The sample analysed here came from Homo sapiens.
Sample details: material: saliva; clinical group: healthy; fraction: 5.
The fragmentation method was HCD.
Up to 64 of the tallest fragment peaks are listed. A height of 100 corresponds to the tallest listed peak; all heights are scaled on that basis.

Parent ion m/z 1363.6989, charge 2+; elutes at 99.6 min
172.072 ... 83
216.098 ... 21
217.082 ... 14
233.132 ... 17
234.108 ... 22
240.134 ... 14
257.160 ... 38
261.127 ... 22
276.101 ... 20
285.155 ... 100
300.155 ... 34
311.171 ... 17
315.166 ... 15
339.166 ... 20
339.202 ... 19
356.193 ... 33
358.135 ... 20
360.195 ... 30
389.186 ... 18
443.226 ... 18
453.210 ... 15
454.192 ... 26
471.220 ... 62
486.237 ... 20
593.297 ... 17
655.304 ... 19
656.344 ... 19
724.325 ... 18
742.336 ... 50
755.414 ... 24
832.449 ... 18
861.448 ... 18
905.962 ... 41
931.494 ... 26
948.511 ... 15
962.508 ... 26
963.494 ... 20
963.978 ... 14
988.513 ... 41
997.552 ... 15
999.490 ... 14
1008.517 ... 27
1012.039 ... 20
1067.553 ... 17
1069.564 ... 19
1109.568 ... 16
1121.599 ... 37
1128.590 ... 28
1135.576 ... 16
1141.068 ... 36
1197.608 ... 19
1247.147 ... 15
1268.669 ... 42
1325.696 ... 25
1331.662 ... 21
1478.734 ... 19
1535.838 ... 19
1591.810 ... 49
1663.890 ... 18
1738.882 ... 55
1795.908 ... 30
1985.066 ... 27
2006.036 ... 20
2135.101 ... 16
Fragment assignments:
172.072: b2
216.098: y2-H2O
217.082: y2-NH3
233.132: int(M[+15.9949]I-CO)
234.108: y2
257.160: a3
261.127: int(M[+15.9949]I)
276.101: int(QM[+15.9949])
285.155: b3
300.155: int(IAD)
315.166: y3-H2O
339.166: b4-NH3
339.202: int(PLQ)
356.193: b4
360.195: int(M[+15.9949]IV)
389.186: int(LQM[+15.9949])
443.226: a5
453.210: b5-H2O
454.192: b5-NH3
471.220: b5
486.237: int(PLQM[+15.9949])
593.297: y5
655.304: b7
724.325: b8-H2O
742.336: b8
931.494: y8
988.513: y9
1067.553: b20²⁺
1128.590: y20²⁺
1135.576: y10
1141.068: b21²⁺
1197.608: b22²⁺
1247.147: b23²⁺
1331.662: b13
1478.734: b14
1591.810: b15
1738.882: b16
1795.908: b17
1985.066: y17
2006.036: b19
Call: GNIADPSSPELLHFLFGPLQM[+15.9949]IVNT (99%)
Modified residues: oxidation on M21
Molecular formula: C124H192N30O37S
Precursor error: +1.7 ppm
Intensity explained: 70%
Bond coverage: 16 of 24